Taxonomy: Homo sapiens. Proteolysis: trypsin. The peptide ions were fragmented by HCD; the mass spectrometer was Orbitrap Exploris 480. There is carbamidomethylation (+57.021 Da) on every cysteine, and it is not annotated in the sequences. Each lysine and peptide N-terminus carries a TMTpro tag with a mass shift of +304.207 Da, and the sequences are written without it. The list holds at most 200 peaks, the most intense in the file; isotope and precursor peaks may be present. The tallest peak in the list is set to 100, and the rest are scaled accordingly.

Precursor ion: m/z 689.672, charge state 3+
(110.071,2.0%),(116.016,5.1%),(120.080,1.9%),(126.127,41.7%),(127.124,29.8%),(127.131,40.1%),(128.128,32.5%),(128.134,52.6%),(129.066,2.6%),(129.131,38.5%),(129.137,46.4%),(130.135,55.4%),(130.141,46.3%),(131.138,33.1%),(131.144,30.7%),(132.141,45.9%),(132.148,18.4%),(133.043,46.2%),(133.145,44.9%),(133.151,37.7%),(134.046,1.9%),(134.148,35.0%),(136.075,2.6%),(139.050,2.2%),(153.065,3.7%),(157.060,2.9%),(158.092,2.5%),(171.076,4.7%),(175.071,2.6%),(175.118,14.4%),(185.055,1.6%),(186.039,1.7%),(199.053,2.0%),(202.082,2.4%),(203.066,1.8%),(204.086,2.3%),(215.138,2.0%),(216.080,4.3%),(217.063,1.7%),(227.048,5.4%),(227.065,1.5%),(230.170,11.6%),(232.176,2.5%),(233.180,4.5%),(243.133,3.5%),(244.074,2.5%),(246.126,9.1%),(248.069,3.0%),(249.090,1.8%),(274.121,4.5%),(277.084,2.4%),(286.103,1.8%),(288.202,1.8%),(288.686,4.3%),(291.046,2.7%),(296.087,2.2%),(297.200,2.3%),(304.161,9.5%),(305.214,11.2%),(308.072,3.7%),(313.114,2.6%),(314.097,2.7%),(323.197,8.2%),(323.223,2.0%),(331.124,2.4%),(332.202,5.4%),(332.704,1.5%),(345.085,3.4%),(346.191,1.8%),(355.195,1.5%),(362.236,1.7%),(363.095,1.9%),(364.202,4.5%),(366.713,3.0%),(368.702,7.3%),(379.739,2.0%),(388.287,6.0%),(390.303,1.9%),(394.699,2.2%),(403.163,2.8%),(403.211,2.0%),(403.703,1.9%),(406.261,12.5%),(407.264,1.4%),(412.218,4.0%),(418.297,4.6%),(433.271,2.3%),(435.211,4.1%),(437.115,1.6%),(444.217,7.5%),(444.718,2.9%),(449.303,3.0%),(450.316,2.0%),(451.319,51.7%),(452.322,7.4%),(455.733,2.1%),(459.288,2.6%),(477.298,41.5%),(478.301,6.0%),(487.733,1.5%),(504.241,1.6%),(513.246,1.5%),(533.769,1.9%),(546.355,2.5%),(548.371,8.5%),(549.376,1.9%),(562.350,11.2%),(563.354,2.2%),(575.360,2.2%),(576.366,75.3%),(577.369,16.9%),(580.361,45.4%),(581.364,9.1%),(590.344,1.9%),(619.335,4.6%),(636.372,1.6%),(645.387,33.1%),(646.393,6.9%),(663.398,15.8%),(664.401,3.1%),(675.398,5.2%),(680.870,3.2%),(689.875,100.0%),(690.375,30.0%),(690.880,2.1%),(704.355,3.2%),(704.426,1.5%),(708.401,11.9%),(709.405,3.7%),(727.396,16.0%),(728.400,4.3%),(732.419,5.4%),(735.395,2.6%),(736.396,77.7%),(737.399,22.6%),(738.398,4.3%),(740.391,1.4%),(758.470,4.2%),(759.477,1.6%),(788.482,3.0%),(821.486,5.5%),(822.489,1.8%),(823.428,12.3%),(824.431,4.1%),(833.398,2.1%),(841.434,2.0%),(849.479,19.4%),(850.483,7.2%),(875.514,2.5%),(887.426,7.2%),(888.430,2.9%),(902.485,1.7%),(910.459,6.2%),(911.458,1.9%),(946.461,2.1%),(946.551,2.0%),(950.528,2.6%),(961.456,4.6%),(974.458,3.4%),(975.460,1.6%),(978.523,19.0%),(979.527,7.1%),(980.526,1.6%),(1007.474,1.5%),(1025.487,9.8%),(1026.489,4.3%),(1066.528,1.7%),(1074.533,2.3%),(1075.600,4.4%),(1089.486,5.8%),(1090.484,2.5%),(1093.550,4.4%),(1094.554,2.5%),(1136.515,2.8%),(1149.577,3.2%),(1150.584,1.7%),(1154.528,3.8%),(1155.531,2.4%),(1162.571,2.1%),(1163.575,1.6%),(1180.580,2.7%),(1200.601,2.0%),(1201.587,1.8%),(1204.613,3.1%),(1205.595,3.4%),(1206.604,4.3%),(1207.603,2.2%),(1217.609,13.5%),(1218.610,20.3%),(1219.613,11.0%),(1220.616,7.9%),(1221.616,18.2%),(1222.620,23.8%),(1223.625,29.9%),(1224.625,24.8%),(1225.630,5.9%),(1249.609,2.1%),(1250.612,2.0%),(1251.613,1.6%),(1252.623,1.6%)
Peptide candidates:
1. TAVCIEN(+0.98)SCM(+15.99)EK | 0.99
Mods: deamidation on N7 and oxidation on M10
Calculated mass: 2065.9979 Da
Cleavages seen: 11 of 11
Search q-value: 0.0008
Protein: Periostin (POSTN, Q15063)
Location: 464-475
Protein's organism: Homo sapiens
Neutral mass: 2065.994 Da
Peak labels:
451.32 → y1
580.36 → y2
727.40 → y3
364.20 → y3(2+)
887.43 → y4
444.22 → y4(2+)
974.46 → y5
487.73 → y5(2+)
1089.49 → y6
406.26 → b1
477.30 → b2
576.37 → b3
736.40 → b4
849.48 → b5
978.52 → b6
1093.55 → b7
1180.58 → b8
562.35 → y2-18
663.40 → y3-64
332.20 → y3-64(2+)
355.20 → y3-18(2+)
823.43 → y4-64
412.22 → y4-64(2+)
435.21 → y4-18(2+)
910.46 → y5-64
455.73 → y5-64(2+)
1025.49 → y6-64
1154.53 → y7-64
459.29 → b2-18
1162.57 → b8-18
449.30 → a2
548.37 → a3
708.40 → a4
821.49 → a5
950.53 → a6
175.07 → internal-N(+0.98)S-28
185.06 → internal-N(+0.98)S-18
203.07 → internal-N(+0.98)S
215.14 → internal-IE-28
243.13 → internal-IE
246.13 → internal-CI-28
248.07 → internal-SC
249.09 → internal-M(+15.99)E-28
274.12 → internal-CI
277.08 → internal-M(+15.99)E
308.07 → internal-CM(+15.99)
345.09 → internal-N(+0.98)SC-18
363.10 → internal-N(+0.98)SC
403.16 → internal-CIE
437.12 → internal-CM(+15.99)E
133.04 → Imm-C(cam)
305.21 → tag ion
126.13 → tag reporter
127.12 → tag reporter
127.13 → tag reporter
128.13 → tag reporter
128.13 → tag reporter
129.13 → tag reporter
129.14 → tag reporter
130.14 → tag reporter
130.14 → tag reporter
131.14 → tag reporter
131.14 → tag reporter
132.14 → tag reporter
132.15 → tag reporter
133.15 → tag reporter
133.15 → tag reporter
134.15 → tag reporter
134.05 → Imm-C(cam) M+1
332.70 → y3-64(2+) M+1
407.26 → b1 M+1
444.72 → y4(2+) M+1
452.32 → y1 M+1
478.30 → b2 M+1
549.38 → a3 M+1
563.35 → y2-18 M+1
577.37 → b3 M+1
581.36 → y2 M+1
664.40 → y3-64 M+1
709.41 → a4 M+1
728.40 → y3 M+1
737.40 → b4 M+1
738.40 → b4 M+2
822.49 → a5 M+1
824.43 → y4-64 M+1
850.48 → b5 M+1
888.43 → y4 M+1
911.46 → y5-64 M+1
975.46 → y5 M+1
979.53 → b6 M+1
980.53 → b6 M+2
1026.49 → y6-64 M+1
1090.48 → y6 M+1
1094.55 → b7 M+1
1155.53 → y7-64 M+1
1163.58 → b8-18 M+1